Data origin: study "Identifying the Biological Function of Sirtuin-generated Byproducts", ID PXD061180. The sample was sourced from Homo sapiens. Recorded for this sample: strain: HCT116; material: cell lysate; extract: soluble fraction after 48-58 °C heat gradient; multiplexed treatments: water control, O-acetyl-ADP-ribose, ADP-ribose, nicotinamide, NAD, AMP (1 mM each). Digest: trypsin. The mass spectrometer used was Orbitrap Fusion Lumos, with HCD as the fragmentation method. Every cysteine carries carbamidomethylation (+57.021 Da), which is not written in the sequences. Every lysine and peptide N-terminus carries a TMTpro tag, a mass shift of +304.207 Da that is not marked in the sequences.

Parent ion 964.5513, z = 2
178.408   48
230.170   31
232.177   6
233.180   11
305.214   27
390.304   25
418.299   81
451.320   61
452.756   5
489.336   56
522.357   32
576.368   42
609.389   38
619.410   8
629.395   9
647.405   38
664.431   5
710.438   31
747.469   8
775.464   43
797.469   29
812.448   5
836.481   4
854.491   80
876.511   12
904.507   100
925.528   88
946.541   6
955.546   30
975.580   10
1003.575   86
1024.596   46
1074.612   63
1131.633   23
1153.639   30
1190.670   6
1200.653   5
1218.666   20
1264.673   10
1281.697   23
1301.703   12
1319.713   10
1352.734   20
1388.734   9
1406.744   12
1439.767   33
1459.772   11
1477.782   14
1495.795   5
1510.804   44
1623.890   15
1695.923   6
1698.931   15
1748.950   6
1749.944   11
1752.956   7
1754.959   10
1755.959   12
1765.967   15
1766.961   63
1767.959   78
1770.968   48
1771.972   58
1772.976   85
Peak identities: cleaved tag at 305.214; a1 at 390.304; b1 at 418.299; y1 at 451.320; b2 at 489.336; y2 at 522.357; b3 at 576.368; y3 at 609.389; a4 at 619.410; b4-H2O at 629.395; b4 at 647.405; y4 at 710.438; a5 at 747.469; b5 at 775.464; y5 at 797.469; y6-H2O at 836.481; y6 at 854.491; a6 at 876.511; b6 at 904.507; y7 at 925.528; precursor-H2O++ at 955.546; a7 at 975.580; b7 at 1003.575; y8 at 1024.596; b8 at 1074.612; b9 at 1131.633; y9 at 1153.639; a10 at 1190.670; b10-H2O at 1200.653; b10 at 1218.666; y10-NH3 at 1264.673; y10 at 1281.697; b11-H2O at 1301.703; b11 at 1319.713; y11 at 1352.734; b12-H2O at 1388.734; b12 at 1406.744; y12 at 1439.767; b13-H2O at 1459.772; b13 at 1477.782; y13 at 1510.804
Best match: LASAQEVAGSTSAK (prob. 99%)
PTMs: only the fixed ones
Formula: C70[13C]14H144N18[15N]4O28
Precursor error: +0.5 ppm
Cleavages seen: 13 of 13
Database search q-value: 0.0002
Species: Homo sapiens